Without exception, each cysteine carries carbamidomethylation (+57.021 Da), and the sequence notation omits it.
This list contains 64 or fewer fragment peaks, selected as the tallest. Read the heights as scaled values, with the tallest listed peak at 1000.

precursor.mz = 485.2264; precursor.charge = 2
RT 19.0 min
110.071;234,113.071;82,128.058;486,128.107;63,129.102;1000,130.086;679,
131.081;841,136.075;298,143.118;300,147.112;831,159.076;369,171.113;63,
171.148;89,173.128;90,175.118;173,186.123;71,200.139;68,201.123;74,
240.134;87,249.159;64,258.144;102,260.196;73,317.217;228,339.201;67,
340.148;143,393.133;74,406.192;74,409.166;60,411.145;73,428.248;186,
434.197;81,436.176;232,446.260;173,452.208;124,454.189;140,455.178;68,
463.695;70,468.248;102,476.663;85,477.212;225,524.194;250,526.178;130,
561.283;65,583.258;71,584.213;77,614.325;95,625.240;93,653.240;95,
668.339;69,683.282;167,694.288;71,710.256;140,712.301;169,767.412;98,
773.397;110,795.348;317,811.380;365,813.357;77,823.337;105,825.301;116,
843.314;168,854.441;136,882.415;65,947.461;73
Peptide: SAVEDEGLK plus a sodium ion in place of a proton (+21.982 Da), site not determined, probability 90%
Protein match: Heat shock 70 kDa protein 1A (HSPA1A, P0DMV8); Location: 551-559
Peak assignments:
  129.102 y1-H2O
  130.086 y1-NH3
  131.081 a2
  143.118 internal-AV-CO
  147.112 y1
  159.076 b2
  171.113 internal-AV
  240.134 b3-H2O
  258.144 b3
  260.196 y2
  317.217 y3
  406.192 y7++
  409.166 b4
  428.248 y4-H2O
  446.260 y4
  524.194 b5
  561.283 y5
  625.240 a6
  653.240 b6
  710.256 b7
  712.301 y6
  795.348 a8
  811.380 y7
  823.337 b8
  882.415 y8

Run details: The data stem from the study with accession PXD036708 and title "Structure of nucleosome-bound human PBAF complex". Derived from Homo sapiens. The sample: strain: Expi293F; material: purified recombinant PBAF complex bound to acetylated nucleosome; treatment: DSS cross-linking with ADP-BeF3. The protease used was trypsin. The mass spectrometer used was Q Exactive, with HCD as the fragmentation method.